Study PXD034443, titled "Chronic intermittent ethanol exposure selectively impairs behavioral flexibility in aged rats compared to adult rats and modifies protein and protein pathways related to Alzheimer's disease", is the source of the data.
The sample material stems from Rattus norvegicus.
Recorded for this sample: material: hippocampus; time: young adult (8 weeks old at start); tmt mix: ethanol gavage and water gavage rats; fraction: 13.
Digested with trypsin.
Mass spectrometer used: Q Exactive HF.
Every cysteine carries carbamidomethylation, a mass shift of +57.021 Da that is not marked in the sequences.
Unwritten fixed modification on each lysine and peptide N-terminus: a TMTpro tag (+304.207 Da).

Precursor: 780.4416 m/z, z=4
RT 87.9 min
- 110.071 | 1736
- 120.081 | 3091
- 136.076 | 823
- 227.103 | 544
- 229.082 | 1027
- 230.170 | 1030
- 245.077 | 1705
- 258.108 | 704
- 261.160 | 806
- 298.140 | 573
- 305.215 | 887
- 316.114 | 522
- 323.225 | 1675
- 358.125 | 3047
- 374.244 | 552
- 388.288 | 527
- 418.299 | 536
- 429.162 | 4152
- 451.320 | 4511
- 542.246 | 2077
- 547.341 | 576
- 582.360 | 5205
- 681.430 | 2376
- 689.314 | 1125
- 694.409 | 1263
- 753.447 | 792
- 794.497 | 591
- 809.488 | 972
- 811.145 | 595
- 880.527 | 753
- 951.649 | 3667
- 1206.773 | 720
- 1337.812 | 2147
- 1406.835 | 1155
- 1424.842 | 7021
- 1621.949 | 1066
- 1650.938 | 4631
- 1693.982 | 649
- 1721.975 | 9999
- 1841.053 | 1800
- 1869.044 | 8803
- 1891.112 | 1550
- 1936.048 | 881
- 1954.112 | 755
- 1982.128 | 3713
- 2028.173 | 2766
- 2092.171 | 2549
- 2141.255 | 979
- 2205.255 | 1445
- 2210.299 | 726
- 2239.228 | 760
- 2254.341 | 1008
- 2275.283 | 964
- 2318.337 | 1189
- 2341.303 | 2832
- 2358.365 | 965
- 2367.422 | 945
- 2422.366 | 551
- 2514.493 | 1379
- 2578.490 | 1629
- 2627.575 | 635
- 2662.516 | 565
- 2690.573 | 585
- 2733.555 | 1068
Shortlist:
- TLKPGTMSPEAFLQEAQVMK (99%)
Modifications: only the fixed ones
Mass error: -0.5 ppm
Matched intensity: 58%
Protein match: Proto-oncogene tyrosine-protein kinase Src (Src, Q9WUD9)
Organism: Rattus norvegicus
Neutral mass: 3117.737 Da
Residues the ladder does not order: T1-K3, P4-T6, P9-E10, Q14-E15
Annotation:
1721.975 → b11
1869.044 → b12
1424.842 → b8
582.360 → y2
1650.938 → b10
451.320 → y1
1982.128 → b13
951.649 → b3
120.081 → immonium F
2092.171 → b14-H2O
681.430 → y3
1337.812 → b7
1841.053 → a12
1406.835 → b8-H2O
809.488 → y4
305.215 → tag ion
261.160 → internal FL
2239.228 → b15
880.527 → y5
1206.773 → b6
258.108 → internal QE
1693.982 → a11
298.140 → internal PEA
227.103 → internal PE